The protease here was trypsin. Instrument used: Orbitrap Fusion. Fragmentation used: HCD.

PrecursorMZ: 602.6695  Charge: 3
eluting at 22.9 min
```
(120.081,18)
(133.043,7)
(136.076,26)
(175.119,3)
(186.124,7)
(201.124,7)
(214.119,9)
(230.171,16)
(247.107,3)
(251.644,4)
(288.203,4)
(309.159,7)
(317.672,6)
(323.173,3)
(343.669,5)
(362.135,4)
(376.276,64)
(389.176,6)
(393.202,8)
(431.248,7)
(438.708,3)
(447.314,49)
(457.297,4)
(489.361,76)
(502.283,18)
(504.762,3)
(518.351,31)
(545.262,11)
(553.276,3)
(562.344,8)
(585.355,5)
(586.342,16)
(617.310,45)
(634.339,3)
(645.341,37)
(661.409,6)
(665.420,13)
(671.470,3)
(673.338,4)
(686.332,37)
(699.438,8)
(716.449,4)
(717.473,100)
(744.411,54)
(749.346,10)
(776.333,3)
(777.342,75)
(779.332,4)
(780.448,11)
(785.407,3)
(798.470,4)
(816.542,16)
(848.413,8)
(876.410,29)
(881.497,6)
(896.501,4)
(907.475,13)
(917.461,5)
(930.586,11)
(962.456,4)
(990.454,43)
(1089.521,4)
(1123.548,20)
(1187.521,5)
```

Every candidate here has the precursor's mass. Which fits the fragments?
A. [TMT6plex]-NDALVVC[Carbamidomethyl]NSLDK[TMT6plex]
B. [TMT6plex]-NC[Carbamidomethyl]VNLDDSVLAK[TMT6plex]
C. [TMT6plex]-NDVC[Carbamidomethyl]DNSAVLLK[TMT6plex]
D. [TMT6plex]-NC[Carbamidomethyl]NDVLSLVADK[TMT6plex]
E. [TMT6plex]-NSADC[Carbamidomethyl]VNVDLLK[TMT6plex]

Which one? E, [TMT6plex]-NSADC[Carbamidomethyl]VNVDLLK[TMT6plex]. The b and y ions that match come to 1 for A, 2 for B, 2 for C, 3 for D and 12 for E.

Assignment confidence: high, 99%
Interpreted peaks:
C(cam) immonium 133.043
int VN-CO 186.124
int VN 214.119
intact tag 230.171
y1 376.276
b2 431.248
y2 489.361
b3 502.283
y8-H2O++ 586.342
b4 617.310
y4 717.473
a5 749.346
b5 777.342
y5 816.542
a6 848.413
b6 876.410
y6 930.586
a7 962.456
b7 990.454
b8 1089.521
b9-NH3 1187.521